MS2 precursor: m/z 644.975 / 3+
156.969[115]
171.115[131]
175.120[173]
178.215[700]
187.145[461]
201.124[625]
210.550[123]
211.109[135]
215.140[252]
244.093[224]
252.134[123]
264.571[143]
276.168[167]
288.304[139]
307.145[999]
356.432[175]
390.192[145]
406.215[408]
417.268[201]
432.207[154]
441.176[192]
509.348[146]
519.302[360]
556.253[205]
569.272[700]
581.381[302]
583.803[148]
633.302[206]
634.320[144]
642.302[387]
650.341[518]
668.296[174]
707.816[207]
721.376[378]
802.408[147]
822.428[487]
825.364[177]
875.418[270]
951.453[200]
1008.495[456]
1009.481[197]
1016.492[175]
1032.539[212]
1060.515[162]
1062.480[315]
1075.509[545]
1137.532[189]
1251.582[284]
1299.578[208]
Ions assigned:
  307.145 y2
  406.215 y3
  519.302 y4
  650.341 y5
  721.376 y6
  822.428 y7
  1008.495 y9
  1137.532 y10
  1251.582 y11
  432.207 b4
  569.272 b5
  556.253 b10^2+
  642.302 b12^2+
  707.816 b13^2+
  390.192 b7-NH3^2+
  244.093 internal NE
  441.176 internal SSEH
First choice: KSSEHINEGETAMLVC[+57.0215]K
Confidence: 99%
Close rivals: none
Calculated monoisotopic mass: 1931.9081 Da | Backbone bonds with an ion: 11 of 16 | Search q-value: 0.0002 | Protein match: Basigin (BSG, P35613) | Taxon: Homo sapiens | Observed mass: 1931.903 Da | Specificity: one end was not made by the enzyme | Residues the ladder does not order: K1-E4, G9-E10, C16-K17

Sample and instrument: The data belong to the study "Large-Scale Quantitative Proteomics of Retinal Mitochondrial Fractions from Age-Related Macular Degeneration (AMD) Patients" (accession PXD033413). The sample under study is from Homo sapiens. Sample details: material: retinal pigment epithelium, organelle-enriched fraction; clinical group: early AMD (Minnesota Grading System stage 2). The digestion used trypsin. MS used: Orbitrap Fusion Lumos.